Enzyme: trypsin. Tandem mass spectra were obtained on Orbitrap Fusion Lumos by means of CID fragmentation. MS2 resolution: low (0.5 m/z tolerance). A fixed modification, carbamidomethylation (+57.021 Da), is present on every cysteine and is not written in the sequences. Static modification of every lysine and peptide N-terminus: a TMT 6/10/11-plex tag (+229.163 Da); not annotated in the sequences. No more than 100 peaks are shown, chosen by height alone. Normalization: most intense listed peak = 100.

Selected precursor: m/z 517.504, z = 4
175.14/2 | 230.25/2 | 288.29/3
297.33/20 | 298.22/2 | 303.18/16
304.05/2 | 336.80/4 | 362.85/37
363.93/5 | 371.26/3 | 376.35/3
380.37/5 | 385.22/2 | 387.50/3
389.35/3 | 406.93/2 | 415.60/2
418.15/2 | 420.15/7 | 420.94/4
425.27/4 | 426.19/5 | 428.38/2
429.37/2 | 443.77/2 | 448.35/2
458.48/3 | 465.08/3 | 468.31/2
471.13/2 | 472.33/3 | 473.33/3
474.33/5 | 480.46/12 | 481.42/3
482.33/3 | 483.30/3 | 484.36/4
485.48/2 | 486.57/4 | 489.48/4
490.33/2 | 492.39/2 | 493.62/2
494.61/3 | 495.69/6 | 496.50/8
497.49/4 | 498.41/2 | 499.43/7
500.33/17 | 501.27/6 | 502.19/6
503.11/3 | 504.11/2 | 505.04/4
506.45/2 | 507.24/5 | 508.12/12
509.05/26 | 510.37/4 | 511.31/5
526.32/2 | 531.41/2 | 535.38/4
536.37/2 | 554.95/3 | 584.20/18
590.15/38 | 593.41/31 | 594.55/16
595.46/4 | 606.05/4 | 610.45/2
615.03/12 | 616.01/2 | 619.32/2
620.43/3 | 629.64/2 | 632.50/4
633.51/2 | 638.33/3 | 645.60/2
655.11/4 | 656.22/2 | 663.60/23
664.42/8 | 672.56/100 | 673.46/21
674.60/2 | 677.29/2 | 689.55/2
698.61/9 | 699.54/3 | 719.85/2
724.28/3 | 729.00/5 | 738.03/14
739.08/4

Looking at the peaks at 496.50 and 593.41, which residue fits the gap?
Spacing 96.91 -> proline (P), residue mass 97.05.

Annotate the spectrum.
ion	m/z
y5++	297.33
y6++	362.85
b7++	480.46
y4	496.50
b8++	509.05
y5	593.41
y5 13C	594.55
b10++	615.03
b11-H2O++	663.60
b4 or b11++	672.56
y13++	698.61
b12++	738.03

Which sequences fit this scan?
AYAHSAEGPDDMPAHIR, almost certain

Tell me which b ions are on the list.
b7, b8, b10 and b12.

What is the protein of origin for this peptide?
YjbQ family protein (Synpcc7942_0078, Q31S59), residues 87 to 103.

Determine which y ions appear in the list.
y4, y5, y6 and y13.